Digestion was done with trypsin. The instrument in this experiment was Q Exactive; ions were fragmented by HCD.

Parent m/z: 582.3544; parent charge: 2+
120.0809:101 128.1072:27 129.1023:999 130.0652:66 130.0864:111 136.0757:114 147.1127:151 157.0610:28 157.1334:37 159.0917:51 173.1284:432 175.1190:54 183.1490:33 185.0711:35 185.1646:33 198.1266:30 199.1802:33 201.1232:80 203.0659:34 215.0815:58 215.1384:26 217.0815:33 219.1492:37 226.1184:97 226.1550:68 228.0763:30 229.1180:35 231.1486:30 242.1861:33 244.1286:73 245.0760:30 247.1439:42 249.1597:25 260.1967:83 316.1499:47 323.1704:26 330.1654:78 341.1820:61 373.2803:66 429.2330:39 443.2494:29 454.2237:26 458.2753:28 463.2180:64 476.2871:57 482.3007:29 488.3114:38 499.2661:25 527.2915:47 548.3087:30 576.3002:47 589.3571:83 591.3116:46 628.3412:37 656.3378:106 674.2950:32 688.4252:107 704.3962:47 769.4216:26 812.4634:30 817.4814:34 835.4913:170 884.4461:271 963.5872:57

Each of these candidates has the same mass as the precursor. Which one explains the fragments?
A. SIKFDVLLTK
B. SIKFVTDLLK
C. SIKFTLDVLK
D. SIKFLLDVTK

B, i.e. SIKFVTDLLK. How many b and y ions does each candidate match? 8 for A, 11 for B, 8 for C and 8 for D.

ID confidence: 99%
Fragment ions: 147.1127 = y1; 260.1967 = y2; 373.2803 = y3; 488.3114 = y4; 589.3571 = y5; 688.4252 = y6; 835.4913 = y7; 963.5872 = y8; 482.3007 = y8++; 201.1232 = b2; 476.2871 = b4; 129.1023 = y1-H2O; 130.0864 = y1-NH3; 242.1861 = y2-H2O; 817.4814 = y7-H2O; 458.2753 = b4-H2O; 173.1284 = a2; 316.1499 = internal-VTD; 330.1654 = internal-TDL; 429.2330 = internal-VTDL; 443.2494 = internal-TDLL; 463.2180 = internal-FVTD; 120.0809 = F immonium